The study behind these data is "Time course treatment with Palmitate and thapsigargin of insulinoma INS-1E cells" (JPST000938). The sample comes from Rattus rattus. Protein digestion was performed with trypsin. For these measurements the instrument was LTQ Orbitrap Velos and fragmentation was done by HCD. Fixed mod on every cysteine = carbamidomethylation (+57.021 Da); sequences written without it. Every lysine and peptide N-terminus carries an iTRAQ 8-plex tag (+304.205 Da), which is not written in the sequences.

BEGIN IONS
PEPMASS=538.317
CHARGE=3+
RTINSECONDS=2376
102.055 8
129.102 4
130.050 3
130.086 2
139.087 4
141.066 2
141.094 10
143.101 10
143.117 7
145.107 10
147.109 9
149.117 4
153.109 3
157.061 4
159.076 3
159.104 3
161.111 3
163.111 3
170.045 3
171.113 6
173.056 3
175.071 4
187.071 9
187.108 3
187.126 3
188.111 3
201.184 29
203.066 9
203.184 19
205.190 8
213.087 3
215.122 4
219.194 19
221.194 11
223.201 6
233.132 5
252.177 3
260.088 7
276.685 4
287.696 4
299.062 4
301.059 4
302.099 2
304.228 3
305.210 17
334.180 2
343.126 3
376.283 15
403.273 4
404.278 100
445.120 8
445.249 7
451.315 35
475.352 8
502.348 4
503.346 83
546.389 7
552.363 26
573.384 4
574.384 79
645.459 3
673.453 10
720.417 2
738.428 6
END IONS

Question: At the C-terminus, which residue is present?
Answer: Lysine, K.

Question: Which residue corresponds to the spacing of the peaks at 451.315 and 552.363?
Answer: Gap 101.048: threonine (T), residue mass 101.048.

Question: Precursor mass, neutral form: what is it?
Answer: With 1.00728 as the proton mass, (m/z − 1.00728) × 3 = 1611.929 Da.

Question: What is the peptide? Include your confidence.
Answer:
  VVAVSDGETK (0.99)

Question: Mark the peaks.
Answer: b1 = 404.278, b2 = 503.346, b3 = 574.384, y1 = 451.315, y2 = 552.363, cleaved tag = 305.210, a1 = 376.283, b4 = 673.453, SD internal = 203.066, GE internal = 187.071, immonium E = 102.055, a2 = 475.352, a3 = 546.389, VA-CO internal = 143.117, SDG internal = 260.088, y4 = 738.428, VA internal = 171.113, y2++ = 276.685, SD-CO internal = 175.071, GE-CO internal = 159.076, VS internal = 187.108, DG internal = 173.056, a4 = 645.459, y4-H2O = 720.417, DGE internal = 302.099

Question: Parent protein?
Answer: 5'-3' exoribonuclease 1 (Xrn1, D4ABN8, Rattus norvegicus), residues 727 to 736.

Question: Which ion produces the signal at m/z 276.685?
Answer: Identity of m/z 276.685: y2++ - the last 2 residues (TK), charge 2+.

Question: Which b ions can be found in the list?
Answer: b1, b2, b3 and b4.